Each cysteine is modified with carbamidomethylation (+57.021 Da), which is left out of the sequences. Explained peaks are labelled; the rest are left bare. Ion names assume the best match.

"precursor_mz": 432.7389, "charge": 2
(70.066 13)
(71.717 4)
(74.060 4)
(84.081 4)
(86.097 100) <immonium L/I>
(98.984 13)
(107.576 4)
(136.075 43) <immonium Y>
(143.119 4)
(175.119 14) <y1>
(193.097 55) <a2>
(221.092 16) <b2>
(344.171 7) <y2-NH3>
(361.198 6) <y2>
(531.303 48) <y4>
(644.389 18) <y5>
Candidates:
1. GYIGIWR - 99%
Chemical formula: C42H61N11O9
Matched intensity: 87%
Measured neutral mass: 863.463 Da

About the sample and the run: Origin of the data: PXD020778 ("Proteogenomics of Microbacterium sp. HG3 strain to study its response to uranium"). The sample material stems from Microbacterium sp. The sample: strain: HG3. The peptides result from digestion with trypsin. Instrument | Q Exactive HF.